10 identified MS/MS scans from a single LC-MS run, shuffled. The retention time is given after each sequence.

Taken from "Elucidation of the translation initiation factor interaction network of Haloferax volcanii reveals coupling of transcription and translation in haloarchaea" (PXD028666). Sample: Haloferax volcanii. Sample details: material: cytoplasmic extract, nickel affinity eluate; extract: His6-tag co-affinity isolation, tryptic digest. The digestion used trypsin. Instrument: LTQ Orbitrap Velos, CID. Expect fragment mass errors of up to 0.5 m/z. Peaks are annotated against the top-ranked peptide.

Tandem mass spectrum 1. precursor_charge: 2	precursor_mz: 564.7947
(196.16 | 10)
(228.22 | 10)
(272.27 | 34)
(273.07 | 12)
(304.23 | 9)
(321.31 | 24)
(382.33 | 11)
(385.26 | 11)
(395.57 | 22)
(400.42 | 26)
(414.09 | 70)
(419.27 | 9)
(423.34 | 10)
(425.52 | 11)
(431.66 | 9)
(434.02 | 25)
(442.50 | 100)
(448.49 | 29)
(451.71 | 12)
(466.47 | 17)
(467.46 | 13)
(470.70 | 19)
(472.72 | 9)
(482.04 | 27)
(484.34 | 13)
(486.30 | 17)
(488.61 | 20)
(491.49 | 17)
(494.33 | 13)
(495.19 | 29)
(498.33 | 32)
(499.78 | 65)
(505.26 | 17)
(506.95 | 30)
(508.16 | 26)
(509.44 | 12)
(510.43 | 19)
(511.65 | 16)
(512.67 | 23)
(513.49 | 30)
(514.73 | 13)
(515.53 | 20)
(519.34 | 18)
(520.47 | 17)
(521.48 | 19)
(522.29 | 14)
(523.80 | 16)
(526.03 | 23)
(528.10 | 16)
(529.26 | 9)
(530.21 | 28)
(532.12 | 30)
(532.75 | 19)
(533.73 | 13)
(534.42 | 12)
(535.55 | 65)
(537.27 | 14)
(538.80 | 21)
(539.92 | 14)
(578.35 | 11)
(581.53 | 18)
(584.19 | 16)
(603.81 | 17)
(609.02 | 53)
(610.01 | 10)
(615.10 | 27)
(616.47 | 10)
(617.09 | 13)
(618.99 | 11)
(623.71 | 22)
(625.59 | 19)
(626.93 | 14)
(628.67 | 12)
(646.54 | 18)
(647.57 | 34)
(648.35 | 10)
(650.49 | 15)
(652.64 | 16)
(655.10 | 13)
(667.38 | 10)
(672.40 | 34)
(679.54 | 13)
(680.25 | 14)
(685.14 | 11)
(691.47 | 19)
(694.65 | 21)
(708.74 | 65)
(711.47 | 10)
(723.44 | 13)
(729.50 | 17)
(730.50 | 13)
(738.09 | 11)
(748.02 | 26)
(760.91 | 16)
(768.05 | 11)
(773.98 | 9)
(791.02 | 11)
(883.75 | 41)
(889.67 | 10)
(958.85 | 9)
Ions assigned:
228.22 → b2-H2O
272.27 → y2
382.33 → y3-H2O or b4-H2O
400.42 → y3
414.09 → y7++
442.50 → y8++
513.49 → y4
711.47 → b7-H2O
729.50 → y6
883.75 → y8
Possible peptides:
1) MNGPSELKPR (0.99)
tR = 28.1 min

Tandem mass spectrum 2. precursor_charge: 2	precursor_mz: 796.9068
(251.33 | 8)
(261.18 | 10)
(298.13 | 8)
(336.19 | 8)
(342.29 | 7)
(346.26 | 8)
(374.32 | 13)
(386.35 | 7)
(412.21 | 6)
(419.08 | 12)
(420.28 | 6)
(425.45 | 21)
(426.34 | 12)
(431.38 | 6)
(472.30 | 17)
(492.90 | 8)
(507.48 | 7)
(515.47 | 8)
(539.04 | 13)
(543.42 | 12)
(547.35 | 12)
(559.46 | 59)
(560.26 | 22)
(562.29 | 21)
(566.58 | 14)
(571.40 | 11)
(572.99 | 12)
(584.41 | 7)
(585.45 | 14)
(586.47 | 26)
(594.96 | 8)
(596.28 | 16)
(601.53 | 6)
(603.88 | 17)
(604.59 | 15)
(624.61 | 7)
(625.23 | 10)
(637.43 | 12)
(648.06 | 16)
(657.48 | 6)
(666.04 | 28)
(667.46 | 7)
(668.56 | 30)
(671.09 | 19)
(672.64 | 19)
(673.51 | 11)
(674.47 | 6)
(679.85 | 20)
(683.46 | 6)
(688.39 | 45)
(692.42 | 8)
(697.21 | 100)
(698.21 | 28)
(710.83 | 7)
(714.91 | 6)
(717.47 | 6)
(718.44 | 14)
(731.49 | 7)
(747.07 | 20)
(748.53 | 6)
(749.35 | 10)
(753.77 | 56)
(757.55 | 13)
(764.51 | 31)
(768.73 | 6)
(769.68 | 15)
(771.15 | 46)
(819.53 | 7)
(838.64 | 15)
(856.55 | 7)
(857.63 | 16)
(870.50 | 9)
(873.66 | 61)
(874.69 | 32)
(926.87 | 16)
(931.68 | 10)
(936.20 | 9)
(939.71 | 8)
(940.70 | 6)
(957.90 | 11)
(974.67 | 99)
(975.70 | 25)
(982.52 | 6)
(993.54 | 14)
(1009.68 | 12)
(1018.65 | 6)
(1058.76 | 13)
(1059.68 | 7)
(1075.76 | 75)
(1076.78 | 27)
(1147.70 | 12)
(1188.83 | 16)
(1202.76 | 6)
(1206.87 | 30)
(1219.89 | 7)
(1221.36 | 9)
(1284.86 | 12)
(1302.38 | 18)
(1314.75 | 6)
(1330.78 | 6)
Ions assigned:
374.32 → y3
559.46 → y5
560.26 → y5 isotope
668.56 → y12++
672.64 → y6
673.51 → y6 isotope
697.21 → y13++
753.77 → y14++
856.55 → y8-NH3
873.66 → y8
874.69 → y8 isotope
974.67 → y9
975.70 → y9 isotope
1075.76 → y10
1076.78 → y10 isotope
1202.76 → b12-NH3
1206.87 → y11
1219.89 → b12
1330.78 → b13-NH3
Possible peptides:
1) SIGEMTTSNLGKQAR (0.99)
tR = 41.8 min

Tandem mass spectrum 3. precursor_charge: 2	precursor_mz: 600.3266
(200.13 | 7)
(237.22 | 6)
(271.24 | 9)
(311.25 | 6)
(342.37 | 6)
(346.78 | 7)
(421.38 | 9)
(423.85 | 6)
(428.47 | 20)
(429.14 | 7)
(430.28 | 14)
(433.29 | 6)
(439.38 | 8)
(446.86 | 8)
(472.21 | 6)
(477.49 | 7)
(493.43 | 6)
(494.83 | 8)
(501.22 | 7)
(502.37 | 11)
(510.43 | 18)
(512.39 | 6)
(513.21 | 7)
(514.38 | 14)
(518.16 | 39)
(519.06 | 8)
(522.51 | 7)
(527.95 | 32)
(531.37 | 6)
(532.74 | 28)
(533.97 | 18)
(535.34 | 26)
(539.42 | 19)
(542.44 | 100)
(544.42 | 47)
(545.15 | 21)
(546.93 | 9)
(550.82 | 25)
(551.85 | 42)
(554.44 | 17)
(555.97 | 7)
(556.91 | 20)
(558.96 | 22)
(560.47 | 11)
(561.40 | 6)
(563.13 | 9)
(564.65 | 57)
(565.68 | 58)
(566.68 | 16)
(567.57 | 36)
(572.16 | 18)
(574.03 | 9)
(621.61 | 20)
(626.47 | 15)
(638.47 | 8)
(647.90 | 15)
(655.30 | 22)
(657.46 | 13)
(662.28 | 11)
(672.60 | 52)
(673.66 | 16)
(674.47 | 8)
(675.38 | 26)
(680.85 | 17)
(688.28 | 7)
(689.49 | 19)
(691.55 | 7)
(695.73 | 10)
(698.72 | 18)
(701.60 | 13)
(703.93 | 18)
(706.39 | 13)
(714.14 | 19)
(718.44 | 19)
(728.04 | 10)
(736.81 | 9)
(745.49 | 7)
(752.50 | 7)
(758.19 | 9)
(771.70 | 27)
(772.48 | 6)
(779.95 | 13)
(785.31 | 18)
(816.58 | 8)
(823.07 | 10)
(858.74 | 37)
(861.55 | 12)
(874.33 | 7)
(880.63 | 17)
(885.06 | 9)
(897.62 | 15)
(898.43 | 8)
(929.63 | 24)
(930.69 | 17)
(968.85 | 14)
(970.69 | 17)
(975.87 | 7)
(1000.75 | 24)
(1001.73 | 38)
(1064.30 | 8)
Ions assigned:
200.13 → b2
271.24 → b3
342.37 → b4
510.43 → b6-H2O
544.42 → y6
638.47 → b7-H2O
672.60 → y7
673.66 → y7 isotope
771.70 → y8
858.74 → y9
880.63 → b10-NH3
897.62 → b10
898.43 → b10 isotope
929.63 → y10
930.69 → y10 isotope
968.85 → b11
1000.75 → y11
Possible peptides:
1) AQAASVQGALAGR (0.99)
tR = 40.4 min

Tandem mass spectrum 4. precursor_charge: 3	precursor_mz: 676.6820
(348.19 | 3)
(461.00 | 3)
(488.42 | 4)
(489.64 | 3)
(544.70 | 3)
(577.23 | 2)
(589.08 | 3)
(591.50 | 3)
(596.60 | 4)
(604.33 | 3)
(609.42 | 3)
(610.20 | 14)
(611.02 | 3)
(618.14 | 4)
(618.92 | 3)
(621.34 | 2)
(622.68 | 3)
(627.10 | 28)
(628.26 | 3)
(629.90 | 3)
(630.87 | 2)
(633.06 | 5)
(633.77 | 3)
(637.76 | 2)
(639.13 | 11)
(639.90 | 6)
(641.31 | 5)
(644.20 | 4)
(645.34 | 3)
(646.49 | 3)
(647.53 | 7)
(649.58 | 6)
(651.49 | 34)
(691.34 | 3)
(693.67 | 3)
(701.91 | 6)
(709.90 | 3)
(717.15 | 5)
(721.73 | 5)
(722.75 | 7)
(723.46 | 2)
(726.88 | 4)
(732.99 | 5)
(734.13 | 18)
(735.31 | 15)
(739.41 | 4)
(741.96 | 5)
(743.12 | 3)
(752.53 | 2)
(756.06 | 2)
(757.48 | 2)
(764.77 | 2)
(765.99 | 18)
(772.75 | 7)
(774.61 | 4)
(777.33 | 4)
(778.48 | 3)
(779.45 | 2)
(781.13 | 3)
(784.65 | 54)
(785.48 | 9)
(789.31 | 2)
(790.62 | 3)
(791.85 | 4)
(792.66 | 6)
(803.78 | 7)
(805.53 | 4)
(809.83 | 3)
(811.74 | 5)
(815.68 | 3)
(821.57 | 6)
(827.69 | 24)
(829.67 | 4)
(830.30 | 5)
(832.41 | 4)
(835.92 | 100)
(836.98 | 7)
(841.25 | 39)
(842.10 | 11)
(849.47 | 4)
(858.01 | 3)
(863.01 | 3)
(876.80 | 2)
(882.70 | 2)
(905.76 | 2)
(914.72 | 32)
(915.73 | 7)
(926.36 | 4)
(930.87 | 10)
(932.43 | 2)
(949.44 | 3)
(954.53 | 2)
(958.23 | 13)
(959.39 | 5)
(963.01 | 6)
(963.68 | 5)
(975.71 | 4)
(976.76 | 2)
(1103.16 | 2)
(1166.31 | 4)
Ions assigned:
348.19 → b3
610.20 → y16+++
639.13 → y17+++
734.13 → y13++
777.33 → b7
784.65 → y14++
827.69 → b15++
841.25 → y15++
914.72 → y16++
958.23 → y17++
Possible peptides:
1) LSM(ox)ITSQYLGETAKNVEK (0.99)
tR = 79.7 min

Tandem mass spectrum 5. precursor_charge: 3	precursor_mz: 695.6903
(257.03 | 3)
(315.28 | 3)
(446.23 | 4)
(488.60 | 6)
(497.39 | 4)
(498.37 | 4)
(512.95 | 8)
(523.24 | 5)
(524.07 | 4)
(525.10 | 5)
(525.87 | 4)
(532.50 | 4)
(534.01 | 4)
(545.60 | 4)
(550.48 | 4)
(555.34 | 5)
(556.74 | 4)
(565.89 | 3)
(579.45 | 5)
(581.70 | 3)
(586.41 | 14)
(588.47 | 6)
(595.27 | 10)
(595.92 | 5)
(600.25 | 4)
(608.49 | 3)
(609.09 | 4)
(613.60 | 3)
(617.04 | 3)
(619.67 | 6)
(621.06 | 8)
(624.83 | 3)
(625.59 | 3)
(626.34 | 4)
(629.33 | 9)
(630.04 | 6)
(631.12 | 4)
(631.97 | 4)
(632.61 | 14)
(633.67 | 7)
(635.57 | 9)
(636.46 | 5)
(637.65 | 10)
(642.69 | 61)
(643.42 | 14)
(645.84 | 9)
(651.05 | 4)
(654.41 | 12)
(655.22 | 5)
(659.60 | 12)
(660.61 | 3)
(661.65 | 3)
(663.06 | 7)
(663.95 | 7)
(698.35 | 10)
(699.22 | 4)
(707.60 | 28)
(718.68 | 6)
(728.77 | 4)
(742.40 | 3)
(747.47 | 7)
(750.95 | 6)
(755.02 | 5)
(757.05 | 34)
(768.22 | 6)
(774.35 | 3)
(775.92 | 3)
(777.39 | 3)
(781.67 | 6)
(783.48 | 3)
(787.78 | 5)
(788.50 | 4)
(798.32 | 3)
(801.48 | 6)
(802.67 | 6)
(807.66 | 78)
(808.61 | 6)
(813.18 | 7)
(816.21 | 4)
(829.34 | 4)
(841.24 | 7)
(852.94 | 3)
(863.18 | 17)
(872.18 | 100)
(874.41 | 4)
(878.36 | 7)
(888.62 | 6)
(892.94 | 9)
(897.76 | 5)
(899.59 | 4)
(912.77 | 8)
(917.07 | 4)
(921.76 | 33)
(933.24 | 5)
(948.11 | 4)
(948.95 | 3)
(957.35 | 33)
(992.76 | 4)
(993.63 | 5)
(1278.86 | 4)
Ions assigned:
588.47 → y5
642.69 → b14++ or y13++
654.41 → b7-H2O
655.22 → b7-H2O isotope
698.35 → y14-H2O++
707.60 → y14++
757.05 → y15++
801.48 → b8
807.66 → y16++
863.18 → y17-H2O++
872.18 → y17++
912.77 → y18-H2O++ or y18-NH3++
921.76 → y18++
957.35 → y19++
Possible peptides:
1) TAAVETVEPGVTAGDVDRAAR (0.99)
tR = 57.4 min

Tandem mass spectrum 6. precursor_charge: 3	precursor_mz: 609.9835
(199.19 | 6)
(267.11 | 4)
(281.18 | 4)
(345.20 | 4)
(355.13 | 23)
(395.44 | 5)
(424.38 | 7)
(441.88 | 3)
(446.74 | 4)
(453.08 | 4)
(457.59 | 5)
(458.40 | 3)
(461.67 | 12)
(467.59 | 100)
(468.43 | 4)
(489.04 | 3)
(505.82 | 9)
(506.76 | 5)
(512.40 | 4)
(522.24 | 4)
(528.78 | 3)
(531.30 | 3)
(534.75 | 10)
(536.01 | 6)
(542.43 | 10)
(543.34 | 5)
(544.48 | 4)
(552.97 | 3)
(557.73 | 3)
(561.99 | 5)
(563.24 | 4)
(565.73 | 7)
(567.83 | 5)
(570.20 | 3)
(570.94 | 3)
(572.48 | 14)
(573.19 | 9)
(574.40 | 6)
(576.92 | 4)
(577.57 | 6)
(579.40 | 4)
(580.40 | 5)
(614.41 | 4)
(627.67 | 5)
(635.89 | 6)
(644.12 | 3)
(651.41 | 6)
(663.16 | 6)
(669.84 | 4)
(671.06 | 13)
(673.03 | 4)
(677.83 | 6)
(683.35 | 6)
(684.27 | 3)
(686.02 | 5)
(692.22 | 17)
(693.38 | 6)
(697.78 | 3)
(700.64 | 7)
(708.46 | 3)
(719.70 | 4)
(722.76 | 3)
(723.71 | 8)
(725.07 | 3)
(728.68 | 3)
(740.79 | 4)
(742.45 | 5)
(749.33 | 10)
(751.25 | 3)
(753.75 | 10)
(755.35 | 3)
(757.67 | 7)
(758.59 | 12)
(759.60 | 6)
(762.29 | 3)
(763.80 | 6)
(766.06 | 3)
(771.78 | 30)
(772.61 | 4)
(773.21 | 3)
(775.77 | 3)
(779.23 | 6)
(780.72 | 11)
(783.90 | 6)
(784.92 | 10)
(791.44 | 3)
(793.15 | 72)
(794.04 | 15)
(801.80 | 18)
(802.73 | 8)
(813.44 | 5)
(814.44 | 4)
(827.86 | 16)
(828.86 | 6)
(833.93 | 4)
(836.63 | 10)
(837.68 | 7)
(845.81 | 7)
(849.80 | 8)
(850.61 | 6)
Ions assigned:
395.44 → y3
467.59 → y11+++
505.82 → y12+++
534.75 → y13+++
542.43 → y4
543.34 → y4 isotope
572.48 → y14+++
758.59 → b7 or y6
801.80 → y13++
827.86 → b14++
Possible peptides:
1) LLSDETVRRSEFYGR (0.99)
tR = 53.2 min

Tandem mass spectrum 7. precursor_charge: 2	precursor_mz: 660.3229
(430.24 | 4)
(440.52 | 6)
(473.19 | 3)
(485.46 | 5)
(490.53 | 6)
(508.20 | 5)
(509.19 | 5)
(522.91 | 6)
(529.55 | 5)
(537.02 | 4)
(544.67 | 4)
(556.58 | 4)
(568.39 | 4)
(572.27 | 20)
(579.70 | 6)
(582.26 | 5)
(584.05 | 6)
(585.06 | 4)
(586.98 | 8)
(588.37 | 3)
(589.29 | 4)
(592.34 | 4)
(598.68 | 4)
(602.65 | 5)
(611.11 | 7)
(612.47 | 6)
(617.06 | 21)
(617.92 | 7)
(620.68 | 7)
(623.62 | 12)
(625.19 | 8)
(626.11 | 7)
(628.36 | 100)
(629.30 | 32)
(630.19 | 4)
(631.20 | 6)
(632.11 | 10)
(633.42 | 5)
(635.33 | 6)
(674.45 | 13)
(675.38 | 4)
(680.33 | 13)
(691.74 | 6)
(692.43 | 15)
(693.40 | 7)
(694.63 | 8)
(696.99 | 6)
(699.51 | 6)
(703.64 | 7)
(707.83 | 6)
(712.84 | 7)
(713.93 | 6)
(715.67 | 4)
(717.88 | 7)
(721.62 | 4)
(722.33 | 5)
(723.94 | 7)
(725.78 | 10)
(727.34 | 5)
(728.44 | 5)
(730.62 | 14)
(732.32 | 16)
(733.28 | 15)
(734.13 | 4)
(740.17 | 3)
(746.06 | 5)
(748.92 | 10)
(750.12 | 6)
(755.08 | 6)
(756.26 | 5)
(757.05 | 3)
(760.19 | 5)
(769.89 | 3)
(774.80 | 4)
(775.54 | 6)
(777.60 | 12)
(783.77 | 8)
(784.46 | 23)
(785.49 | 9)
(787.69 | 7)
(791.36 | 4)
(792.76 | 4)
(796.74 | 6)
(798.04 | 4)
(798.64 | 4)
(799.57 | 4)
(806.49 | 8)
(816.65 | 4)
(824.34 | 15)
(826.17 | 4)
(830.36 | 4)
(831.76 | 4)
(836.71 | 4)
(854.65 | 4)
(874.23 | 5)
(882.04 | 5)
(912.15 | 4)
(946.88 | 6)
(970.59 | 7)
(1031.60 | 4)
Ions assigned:
586.98 → y11++
628.36 → y6
629.30 → y6 isotope
674.45 → b6-H2O
675.38 → b6-H2O isotope
692.43 → b6
693.40 → b6 isotope
784.46 → y8
785.49 → y8 isotope
970.59 → y9
1031.60 → b9
Possible peptides:
1) FDSWGVPIEGGR (0.99)
tR = 88.1 min

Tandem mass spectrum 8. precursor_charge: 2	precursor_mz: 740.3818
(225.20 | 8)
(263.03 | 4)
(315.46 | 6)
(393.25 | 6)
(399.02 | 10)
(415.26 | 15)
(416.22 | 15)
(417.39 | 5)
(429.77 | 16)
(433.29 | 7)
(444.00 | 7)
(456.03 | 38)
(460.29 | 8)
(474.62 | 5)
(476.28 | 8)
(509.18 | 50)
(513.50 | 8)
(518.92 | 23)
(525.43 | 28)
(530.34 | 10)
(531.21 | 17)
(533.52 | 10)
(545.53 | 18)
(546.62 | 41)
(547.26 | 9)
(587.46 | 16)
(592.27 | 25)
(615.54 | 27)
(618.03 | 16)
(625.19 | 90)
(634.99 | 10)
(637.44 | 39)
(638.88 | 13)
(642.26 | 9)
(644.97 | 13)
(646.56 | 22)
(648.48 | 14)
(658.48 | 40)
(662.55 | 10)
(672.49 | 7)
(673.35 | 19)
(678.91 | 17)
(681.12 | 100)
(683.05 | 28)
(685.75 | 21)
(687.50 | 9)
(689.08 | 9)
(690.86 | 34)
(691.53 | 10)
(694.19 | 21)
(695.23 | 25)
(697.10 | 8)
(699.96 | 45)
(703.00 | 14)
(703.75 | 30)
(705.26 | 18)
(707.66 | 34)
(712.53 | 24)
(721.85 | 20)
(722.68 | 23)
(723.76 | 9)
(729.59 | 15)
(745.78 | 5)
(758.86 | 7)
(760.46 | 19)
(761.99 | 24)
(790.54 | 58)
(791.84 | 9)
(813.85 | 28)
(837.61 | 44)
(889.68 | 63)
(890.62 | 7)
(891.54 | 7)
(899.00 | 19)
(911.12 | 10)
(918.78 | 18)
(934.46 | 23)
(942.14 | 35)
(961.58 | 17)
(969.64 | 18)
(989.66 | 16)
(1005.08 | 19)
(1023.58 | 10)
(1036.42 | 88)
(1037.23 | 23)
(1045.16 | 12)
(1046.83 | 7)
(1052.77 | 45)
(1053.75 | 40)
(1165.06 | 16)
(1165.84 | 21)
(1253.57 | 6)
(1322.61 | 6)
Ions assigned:
315.46 → b3
474.62 → y4
545.53 → y5
646.56 → y6
662.55 → a6
672.49 → b6-H2O
673.35 → b6-NH3
703.75 → y7
760.46 → b7-NH3
790.54 → y8
889.68 → y9
890.62 → y9 isotope
989.66 → b10-NH3
1046.83 → b11-NH3
1052.77 → y10
1165.84 → y11
Possible peptides:
1) GQELYVSGTAGKNR (0.99)
tR = 28.3 min

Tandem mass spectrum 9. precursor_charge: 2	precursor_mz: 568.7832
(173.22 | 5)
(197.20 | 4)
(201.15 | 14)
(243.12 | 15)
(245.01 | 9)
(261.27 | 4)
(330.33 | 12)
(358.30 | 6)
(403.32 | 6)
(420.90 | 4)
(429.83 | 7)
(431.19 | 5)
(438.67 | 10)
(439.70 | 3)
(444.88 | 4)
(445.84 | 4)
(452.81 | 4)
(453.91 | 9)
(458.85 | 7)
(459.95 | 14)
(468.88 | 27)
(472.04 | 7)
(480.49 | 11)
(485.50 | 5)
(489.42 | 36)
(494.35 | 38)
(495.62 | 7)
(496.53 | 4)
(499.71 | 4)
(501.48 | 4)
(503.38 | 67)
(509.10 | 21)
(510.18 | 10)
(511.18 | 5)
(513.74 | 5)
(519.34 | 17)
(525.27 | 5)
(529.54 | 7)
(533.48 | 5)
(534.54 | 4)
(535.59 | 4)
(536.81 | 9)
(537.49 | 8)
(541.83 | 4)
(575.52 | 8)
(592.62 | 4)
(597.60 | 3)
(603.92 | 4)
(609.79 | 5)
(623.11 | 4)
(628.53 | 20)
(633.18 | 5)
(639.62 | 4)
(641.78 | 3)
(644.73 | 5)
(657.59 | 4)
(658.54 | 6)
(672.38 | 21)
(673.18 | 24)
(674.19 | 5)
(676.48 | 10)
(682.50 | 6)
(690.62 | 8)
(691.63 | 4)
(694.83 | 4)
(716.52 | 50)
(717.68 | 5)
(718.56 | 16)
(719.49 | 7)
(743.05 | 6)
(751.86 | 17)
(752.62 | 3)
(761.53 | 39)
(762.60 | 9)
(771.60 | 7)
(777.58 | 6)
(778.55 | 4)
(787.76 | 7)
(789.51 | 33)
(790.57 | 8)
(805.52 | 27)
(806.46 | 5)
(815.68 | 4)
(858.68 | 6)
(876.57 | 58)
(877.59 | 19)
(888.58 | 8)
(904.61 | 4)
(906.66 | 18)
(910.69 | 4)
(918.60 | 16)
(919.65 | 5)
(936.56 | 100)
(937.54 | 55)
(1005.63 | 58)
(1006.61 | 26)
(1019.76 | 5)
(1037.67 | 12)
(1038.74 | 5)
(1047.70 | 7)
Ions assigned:
173.22 → a2
201.15 → b2
261.27 → y2
330.33 → b3-H2O
358.30 → y3-H2O
459.95 → y8-H2O++
468.88 → y8++
503.38 → b9++
519.34 → y9++
575.52 → b5
672.38 → b6-H2O
690.62 → b6
691.63 → b6 isotope
718.56 → y6
719.49 → y6 isotope
761.53 → b7
762.60 → b7 isotope
789.51 → y7
790.57 → y7 isotope
876.57 → b8
877.59 → b8 isotope
918.60 → y8-H2O
919.65 → y8-H2O isotope
936.56 → y8
937.54 → y8 isotope
1005.63 → b9
1006.61 → b9 isotope
1037.67 → y9
1038.74 → y9 isotope
Possible peptides:
1) VTFARDADEL (0.99)
tR = 60.6 min

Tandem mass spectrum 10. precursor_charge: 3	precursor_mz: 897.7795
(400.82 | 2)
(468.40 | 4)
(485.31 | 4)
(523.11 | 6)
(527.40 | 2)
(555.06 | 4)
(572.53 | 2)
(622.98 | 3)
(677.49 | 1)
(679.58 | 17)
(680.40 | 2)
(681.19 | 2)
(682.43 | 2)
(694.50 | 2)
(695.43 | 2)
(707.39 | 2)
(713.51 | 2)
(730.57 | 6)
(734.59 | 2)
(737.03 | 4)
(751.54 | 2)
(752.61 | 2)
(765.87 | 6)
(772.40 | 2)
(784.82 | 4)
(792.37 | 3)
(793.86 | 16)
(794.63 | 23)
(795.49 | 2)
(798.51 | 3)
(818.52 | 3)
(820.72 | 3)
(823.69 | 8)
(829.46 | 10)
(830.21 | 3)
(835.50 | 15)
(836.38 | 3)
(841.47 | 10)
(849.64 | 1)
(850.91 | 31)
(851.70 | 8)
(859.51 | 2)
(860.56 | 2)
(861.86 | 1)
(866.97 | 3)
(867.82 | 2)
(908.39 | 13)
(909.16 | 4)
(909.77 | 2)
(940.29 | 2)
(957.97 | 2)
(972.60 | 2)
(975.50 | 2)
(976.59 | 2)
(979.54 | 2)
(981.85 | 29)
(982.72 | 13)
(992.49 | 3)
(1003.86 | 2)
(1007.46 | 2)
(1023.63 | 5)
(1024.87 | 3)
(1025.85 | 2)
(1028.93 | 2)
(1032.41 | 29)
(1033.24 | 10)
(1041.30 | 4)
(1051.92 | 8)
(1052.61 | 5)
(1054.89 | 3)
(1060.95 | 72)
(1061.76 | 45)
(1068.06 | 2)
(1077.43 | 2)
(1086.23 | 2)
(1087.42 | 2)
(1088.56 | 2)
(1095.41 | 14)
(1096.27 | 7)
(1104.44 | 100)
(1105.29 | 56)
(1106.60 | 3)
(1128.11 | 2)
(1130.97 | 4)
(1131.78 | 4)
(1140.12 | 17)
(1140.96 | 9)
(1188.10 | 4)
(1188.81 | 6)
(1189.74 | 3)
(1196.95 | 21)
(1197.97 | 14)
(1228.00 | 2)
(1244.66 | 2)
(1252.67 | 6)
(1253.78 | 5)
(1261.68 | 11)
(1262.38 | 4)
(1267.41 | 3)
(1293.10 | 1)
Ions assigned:
485.31 → b5
679.58 → y12++ or b20-H2O+++
737.03 → y13++
793.86 → y15++
841.47 → y24+++ or y16-H2O++
850.91 → y16++
908.39 → y17++
981.85 → y18++
992.49 → b10
1032.41 → y19++
1060.95 → y20++
1104.44 → y21++
1196.95 → y23++
1244.66 → y11
Possible peptides:
1) GLENASGTFDIGGDLTVHRLGFGAMR (0.99)
tR = 108.7 min